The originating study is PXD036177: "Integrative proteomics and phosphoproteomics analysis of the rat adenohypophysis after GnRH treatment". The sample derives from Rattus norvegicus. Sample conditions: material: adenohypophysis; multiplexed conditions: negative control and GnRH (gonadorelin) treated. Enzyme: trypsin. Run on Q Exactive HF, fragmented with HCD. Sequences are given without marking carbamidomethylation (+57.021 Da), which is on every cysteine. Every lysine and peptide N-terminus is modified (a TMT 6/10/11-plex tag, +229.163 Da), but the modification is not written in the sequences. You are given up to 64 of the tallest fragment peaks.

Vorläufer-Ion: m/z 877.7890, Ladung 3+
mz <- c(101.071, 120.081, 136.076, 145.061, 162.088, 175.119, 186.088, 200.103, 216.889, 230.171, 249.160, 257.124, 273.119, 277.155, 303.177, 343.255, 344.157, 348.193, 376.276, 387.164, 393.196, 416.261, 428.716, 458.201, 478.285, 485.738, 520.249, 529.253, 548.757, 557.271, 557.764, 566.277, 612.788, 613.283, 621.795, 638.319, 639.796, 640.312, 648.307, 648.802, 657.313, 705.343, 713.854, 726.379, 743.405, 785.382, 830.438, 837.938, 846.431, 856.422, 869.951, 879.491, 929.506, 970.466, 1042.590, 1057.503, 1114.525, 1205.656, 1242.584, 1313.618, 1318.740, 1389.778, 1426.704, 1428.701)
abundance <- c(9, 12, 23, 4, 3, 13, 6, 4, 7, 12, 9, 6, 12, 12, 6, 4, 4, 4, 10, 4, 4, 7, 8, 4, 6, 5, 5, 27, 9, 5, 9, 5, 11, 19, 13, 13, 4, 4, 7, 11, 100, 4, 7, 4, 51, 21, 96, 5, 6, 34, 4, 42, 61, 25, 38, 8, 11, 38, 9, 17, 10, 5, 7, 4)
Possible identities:
* TFCFANSGQALYLVSPTEIQR (prob. 0.99)
PTMs: only the fixed ones
Theoretical neutral mass: 2630.3366 Da
Error: +3.3 ppm
Bonds covered: 17 of 20
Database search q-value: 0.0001
From protein: Syntaxin-binding protein 5 (Stxbp5, Q9WU70)
Location: 996-1016
Observed mass: 2630.345 Da
Assignments: 101.071 imm. Q; 120.081 imm. F; 136.076 imm. Y; 145.061 internal SG; 175.119 y1; 186.088 internal AN; 200.103 internal QA; 230.171 tag ion; 249.160 internal LY-CO; 257.124 internal GQA; 273.119 internal ANS; 277.155 internal LY; 303.177 y2; 344.157 internal SGQA; 348.193 internal ALY; 387.164 internal NSGQ; 416.261 y3; 478.285 b2; 638.319 b3; 726.379 y6-NH3; 743.405 y6; 785.382 b4; 830.438 y7; 856.422 b5; 929.506 y8; 970.466 b6; 1042.590 y9; 1057.503 b7; 1114.525 b8; 1205.656 y10; 1242.584 b9; 1313.618 b10; 1318.740 y11; 1389.778 y12; 1426.704 b11